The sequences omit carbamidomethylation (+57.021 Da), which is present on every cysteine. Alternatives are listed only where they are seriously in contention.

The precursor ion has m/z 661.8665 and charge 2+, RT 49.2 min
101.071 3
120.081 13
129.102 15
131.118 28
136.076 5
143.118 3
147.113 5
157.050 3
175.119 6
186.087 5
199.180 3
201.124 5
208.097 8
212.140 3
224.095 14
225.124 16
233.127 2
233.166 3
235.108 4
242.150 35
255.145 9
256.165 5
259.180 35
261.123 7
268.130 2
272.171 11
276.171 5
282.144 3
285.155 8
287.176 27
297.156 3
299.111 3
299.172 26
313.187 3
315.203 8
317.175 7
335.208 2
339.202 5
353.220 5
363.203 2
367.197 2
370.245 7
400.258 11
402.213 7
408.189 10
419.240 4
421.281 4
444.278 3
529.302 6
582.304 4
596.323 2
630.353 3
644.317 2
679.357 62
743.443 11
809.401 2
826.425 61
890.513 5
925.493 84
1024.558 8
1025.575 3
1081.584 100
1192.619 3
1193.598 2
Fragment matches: 175.12: y(1) +R, 272.17: y(2) +P, 419.24: y(3) +F, 582.30: y(4) +Y, 679.36: y(5) +P, 826.43: y(6) +F, 925.49: y(7) +V, 1024.56: y(8) +V, 1081.58: y(9) +G, 242.15: b(2) +LQ, 299.17: b(3) +G, 255.15: y(2)-17, 402.21: y(3)-17, 809.40: y(6)-17, 1192.62: y(10)-17, 225.12: b(2)-17, 282.14: b(3)-17, 186.09: internal-QG, 233.13: internal-PY-28, 256.17: internal-GVV, 261.12: internal-PY, 285.16: internal-QGV, 408.19: internal-FPY, 101.07: imm Q, 120.08: imm F, 136.08: imm Y
Leading candidate: LQGVVFPYFPR, near certain, 99%
Chemical formula: C66H95N15O14; Matched intensity: 66%; Cleavages seen: 9 of 10; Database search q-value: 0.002; From protein: Hyaluronan and proteoglycan link protein 1 (Hapln1, Q9QUP5); Organism: Mus musculus; Observed mass: 1321.718 Da

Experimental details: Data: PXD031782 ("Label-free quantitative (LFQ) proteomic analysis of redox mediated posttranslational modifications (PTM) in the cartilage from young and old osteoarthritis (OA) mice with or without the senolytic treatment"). The biological source of the sample is Mus musculus. The sample: strain: C57BL/6; material: knee joint cartilage; health: osteoarthritis (anterior cruciate ligament transection). Proteins were proteolysed with trypsin. Spectra were acquired on Q Exactive HF.